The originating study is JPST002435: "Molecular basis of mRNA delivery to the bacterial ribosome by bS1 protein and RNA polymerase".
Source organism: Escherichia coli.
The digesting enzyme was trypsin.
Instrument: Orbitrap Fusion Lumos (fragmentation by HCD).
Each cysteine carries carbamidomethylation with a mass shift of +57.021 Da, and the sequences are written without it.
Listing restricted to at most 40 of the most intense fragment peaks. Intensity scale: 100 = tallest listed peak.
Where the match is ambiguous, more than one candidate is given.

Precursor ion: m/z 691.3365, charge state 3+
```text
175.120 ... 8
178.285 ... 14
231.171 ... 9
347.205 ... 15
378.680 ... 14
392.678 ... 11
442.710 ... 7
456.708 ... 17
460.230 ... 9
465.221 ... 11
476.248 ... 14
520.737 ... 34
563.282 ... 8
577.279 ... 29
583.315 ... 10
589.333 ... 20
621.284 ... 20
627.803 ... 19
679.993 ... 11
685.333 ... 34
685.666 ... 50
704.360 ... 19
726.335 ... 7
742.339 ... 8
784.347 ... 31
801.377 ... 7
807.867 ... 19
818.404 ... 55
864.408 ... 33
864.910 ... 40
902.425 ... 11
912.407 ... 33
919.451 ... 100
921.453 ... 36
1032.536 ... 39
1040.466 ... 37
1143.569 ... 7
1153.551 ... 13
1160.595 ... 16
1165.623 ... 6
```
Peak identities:
m/z 175.120: y(1)+
m/z 347.205: y(3)+
m/z 476.248: y(4)+
m/z 589.333: y(5)+
m/z 704.360: y(6)+
m/z 818.404: y(7)+
m/z 919.451: y(8)+
m/z 460.230: y(8)++
m/z 1032.536: y(9)+
m/z 1160.595: y(10)+
m/z 621.284: b(5)+
m/z 784.347: b(6)+
m/z 392.678: b(6)++
m/z 912.407: b(7)+
m/z 456.708: b(7)++
m/z 1040.466: b(8)+
m/z 520.737: b(8)++
m/z 1153.551: b(9)+
m/z 577.279: b(9)++
m/z 627.803: b(10)++
m/z 742.339: b(12)++
m/z 801.377: y(7)-NH3+
m/z 902.425: y(8)-NH3+
m/z 1143.569: y(10)-NH3+
m/z 685.333: p-H2O+++
m/z 685.666: p-NH3+++
Putative IDs: {"MRGEFYQQLTNDLETAR": "99%"}
Precursor mass error: +4.0 ppm
Intensity explained: 74%
Cleavages seen: 11 of 16
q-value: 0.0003
Protein: 2-amino-3-ketobutyrate coenzyme A ligase (kbl, P0AB78)